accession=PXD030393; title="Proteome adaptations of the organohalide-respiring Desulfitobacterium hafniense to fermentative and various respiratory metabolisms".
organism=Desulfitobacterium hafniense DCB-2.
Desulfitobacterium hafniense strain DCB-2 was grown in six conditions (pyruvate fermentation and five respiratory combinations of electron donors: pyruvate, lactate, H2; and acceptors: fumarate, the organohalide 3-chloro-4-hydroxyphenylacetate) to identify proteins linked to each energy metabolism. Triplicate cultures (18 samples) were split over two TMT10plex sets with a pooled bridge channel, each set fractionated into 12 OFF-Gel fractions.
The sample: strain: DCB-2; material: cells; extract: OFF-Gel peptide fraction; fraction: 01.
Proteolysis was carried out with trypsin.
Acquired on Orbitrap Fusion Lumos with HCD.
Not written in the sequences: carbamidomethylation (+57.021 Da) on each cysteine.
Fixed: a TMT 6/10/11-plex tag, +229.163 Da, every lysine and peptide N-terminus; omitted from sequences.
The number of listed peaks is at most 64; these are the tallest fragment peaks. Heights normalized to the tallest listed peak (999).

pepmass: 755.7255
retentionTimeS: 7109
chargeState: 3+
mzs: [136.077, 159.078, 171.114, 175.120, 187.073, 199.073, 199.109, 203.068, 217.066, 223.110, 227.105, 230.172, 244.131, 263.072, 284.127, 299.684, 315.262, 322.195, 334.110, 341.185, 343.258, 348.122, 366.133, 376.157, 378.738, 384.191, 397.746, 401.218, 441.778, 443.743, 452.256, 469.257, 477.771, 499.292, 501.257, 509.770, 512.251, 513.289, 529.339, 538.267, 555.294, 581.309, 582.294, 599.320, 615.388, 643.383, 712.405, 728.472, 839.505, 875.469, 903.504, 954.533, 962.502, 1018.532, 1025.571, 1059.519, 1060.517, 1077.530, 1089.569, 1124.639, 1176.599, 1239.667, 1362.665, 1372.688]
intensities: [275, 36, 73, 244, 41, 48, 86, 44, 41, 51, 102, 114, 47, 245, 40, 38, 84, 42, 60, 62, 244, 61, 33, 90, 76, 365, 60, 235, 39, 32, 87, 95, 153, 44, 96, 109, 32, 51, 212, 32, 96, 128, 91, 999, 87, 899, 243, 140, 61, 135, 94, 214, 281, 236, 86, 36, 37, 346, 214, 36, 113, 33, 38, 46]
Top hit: IWNLM(ox)DAVDSYIPTPER (high, 99%)
Molecular formula: C99[13C]4H158N23[15N]O31S
Measured neutral mass: 2264.155 Da
Residues whose order the peaks leave open: L4-M5, P13-T14, P15-E16
Peak identities: 175.120 (y1), 401.218 (y3), 599.320 (y5), 712.405 (y6), 875.469 (y7), 962.502 (y8), 1077.530 (y9), 1176.599 (y10), 1362.665 (y12), 343.258 (b1), 529.339 (b2), 643.383 (b3), 903.504 (b5), 1018.532 (b6), 1089.569 (b7), 384.191 (y3-NH3), 581.309 (y5-H2O), 582.294 (y5-NH3), 1059.519 (y9-H2O), 839.505 (b5-CH4SO), 954.533 (b6-CH4SO), 1025.571 (b7-CH4SO), 1124.639 (b8-CH4SO), 1239.667 (b9-CH4SO), 1372.688 (b10-H2O), 315.262 (a1), 615.388 (a3), 159.078 (internal DA-CO), 171.114 (internal AV), 187.073 (internal DA), 199.109 (internal PT), 203.068 (internal DS), 227.105 (internal PE), 263.072 (internal M(ox)D), 334.110 (internal M(ox)DA), 348.122 (internal DSY-H2O), 366.133 (internal DSY), 376.157 (internal LM(ox)D), 136.077 (Imm-Y), 230.172 (cleaved tag), 1060.517 (y9-H2O iso1)